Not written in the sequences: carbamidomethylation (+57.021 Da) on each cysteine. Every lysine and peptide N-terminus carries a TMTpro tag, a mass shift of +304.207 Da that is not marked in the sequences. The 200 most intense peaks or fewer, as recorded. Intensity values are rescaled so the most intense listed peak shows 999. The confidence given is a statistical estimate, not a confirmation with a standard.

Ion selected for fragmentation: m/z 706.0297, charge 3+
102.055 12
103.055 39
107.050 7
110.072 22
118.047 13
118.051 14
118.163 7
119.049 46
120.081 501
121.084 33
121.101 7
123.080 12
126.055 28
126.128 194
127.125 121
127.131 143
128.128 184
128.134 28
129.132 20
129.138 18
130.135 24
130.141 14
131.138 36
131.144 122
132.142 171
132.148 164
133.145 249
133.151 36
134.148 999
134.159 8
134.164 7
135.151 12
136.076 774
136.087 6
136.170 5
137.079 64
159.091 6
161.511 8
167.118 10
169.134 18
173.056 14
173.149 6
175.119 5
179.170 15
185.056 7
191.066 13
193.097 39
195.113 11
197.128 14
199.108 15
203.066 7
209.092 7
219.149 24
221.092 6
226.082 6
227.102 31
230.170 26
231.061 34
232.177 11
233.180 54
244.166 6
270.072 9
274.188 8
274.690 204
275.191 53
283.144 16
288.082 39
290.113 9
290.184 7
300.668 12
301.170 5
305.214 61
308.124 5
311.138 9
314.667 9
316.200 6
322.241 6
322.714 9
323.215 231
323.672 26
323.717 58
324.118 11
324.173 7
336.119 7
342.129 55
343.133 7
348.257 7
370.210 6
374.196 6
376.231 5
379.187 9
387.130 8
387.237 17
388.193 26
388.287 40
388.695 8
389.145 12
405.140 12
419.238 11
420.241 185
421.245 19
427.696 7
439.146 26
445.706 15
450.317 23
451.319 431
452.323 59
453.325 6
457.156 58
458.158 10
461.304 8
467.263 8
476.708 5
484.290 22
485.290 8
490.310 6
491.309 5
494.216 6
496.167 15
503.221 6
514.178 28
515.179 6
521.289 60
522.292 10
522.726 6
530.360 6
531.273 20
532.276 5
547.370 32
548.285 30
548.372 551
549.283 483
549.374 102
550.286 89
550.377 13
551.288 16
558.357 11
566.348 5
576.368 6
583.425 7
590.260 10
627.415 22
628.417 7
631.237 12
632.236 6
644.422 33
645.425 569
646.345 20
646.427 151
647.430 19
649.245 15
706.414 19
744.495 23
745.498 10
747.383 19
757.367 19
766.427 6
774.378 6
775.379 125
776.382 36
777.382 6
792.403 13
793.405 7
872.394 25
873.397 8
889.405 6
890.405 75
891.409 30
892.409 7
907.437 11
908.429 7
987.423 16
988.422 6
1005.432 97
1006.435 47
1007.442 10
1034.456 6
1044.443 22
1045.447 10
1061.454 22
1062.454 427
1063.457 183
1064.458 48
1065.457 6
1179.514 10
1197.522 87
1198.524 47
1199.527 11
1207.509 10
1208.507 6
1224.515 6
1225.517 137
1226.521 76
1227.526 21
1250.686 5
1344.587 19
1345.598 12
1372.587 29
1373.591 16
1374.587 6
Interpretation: DEPEDDGYFVPPK - almost certain
PTMs: only the fixed ones; Molecular formula: C84[13C]14H144N16[15N]4O31; Monoisotopic mass: 2115.0657 Da; Share of listed intensity explained: 89%; Cleavages seen: 11 of 12; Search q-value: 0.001; Organism: Homo sapiens; Residues whose order the peaks leave open: P3-E4
Peak labels: 134.148 (reporter); 136.076 (immonium Y); 645.425 (y3); 548.372 (y2); 120.081 (immonium F); 549.283 (b2); 451.319 (y1); 1062.454 (b7); 133.145 (reporter); 323.215 (y3^2); 274.690 (y2^2); 126.128 (reporter); 420.241 (b1); 128.128 (reporter); 1063.457 (b7 iso1); 132.142 (reporter); 132.148 (reporter); 646.427 (y3 iso1); 127.131 (reporter); 1225.517 (b8); 775.379 (b4); 131.144 (reporter); 127.125 (reporter); 549.374 (y2 iso1); 1005.432 (b6); 550.286 (b2 iso1); 1197.522 (a8); 1226.521 (b8 iso1); 890.405 (b5); 137.079 (immonium Y iso1); 305.214 (cleaved tag); 521.289 (a2); 452.323 (y1 iso1); 323.717 (y3^2 iso1); 457.156 (int(PEDD)); 342.129 (int(PED)); 275.191 (y2^2 iso1); 1064.458 (b7 iso2); 1198.524 (a8 iso1); 1006.435 (b6 iso1); 288.082 (int(DDG)); 193.097 (int(GY-CO)); 133.151 (reporter); 776.382 (b4 iso1); 131.138 (reporter); 231.061 (int(DD)); 121.084 (immonium F iso1); 227.102 (int(EP)); 891.409 (b5 iso1); 1372.587 (b9); 514.178 (int(PEDDG)); 128.134 (reporter); 872.394 (b5-H2O); 130.135 (reporter); 744.495 (y4); 1044.443 (b7-H2O); 627.415 (y3-H2O); 1227.526 (b8 iso2); 531.273 (b2-H2O); 129.132 (reporter); 757.367 (b4-H2O); 747.383 (a4); 1344.587 (a9); 647.430 (y3 iso2); 421.245 (b1 iso1); 129.138 (reporter); 169.134 (int(VP-CO)); 1373.591 (b9 iso1); 987.423 (b6-H2O); 283.144 (int(YF-CO)); 551.288 (b2 iso2); 199.108 (int(EP-CO)); 173.056 (int(DG)); 130.141 (reporter); 197.128 (int(VP)); 550.377 (y2 iso2); 102.055 (immonium E); 1345.598 (a9 iso1); 135.151 (reporter); 1199.527 (a8 iso2); 324.118 (int(PED-H2O)); 195.113 (int(PP)); 1045.447 (b7-H2O iso1); 522.292 (a2 iso1); 1207.509 (b8-H2O); 1007.442 (b6 iso2); 167.118 (int(PP-CO)); 458.158 (int(PEDD) iso1); 745.498 (y4 iso1); 311.138 (int(YF)); 134.159 (reporter); 873.397 (b5-H2O iso1); 892.409 (b5 iso2); 628.417 (y3-H2O iso1); 343.133 (int(PED) iso1); 209.092 (int(EP-H2O)); 203.066 (int(DD-CO)); 336.119 (int(DGY)); 1034.456 (a7); 530.360 (y2-H2O); 777.382 (b4 iso2); 1374.587 (b9 iso2); 515.179 (int(PEDDG) iso1); 453.325 (y1 iso2); 1208.507 (b8-H2O iso1); 221.092 (int(GY)); 988.422 (b6-H2O iso1); 1065.457 (b7 iso3); 532.276 (b2-H2O iso1)

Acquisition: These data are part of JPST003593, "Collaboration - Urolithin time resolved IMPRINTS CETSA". Biological source: Homo sapiens. Time-resolved IMPRINTS-CETSA was used to profile changes in protein thermal stability and abundance in HEK293 cells treated with urolithin. Cells from three biological replicates treated with DMSO or urolithin for 30 min, 2 h, 6 h and 12 h were heated and multiplexed with TMT16 labels, and each multiplex was fractionated before LC-MS. Recorded for this sample: strain: HEK293; material: cells; fraction: 2. Protease used: trypsin. Spectra from Q Exactive, fragmentation method HCD.